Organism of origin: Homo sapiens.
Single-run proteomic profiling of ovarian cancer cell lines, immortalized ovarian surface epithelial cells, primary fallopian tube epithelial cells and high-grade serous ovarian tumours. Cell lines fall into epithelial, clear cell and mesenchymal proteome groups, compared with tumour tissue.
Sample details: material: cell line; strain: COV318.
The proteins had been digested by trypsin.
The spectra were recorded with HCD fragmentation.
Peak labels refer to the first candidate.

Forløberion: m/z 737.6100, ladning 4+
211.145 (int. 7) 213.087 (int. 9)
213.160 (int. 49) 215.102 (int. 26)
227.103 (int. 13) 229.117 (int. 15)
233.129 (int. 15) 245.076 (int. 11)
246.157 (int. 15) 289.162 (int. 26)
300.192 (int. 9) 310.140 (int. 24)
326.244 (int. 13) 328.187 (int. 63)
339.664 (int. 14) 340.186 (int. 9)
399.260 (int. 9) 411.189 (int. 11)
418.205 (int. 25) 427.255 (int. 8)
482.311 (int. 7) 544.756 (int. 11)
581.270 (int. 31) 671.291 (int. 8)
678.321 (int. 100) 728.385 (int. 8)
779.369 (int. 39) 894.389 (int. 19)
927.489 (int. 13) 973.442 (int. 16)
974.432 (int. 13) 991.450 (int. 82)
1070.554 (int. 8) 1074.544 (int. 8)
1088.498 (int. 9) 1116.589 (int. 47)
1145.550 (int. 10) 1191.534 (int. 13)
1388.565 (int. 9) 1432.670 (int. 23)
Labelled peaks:
289.162 y_3 +GGR
418.205 y_4 +E
581.270 y_5 +Y
678.321 y_6 +P
339.664 y_6++
779.369 y_7 +T
894.389 y_8 +D
991.450 y_9 +P
1088.498 y_10 +P
544.756 y_10++
215.102 b_2 +VD
328.187 b_3 +L
427.255 b_4 +V
973.442 y_9-H2O
300.192 a_3
399.260 a_4
213.087 internal PD
213.160 internal LV
229.117 internal DL
245.076 internal DE
310.140 internal PPD
411.189 internal PPDT
Candidate sequences:
#1 VDLVDENFTELRGEIAGPPDTPYEGGR isolated at M+1	85%
#2 other	15%
Modified residues: none
Chemical formula: C128H196N34O46
Calculated mass: 2945.4043 Da
Share of listed intensity explained: 72%
Bonds covered: 11 of 26
Protein: Ubiquitin-conjugating enzyme E2 K (UBE2K, P61086)
Taxon: Homo sapiens
Precursor neutral mass: 2946.411 Da (M+1 peak)
Order not fixed by the main ion series: V1-D2, D5-G17, G25-R27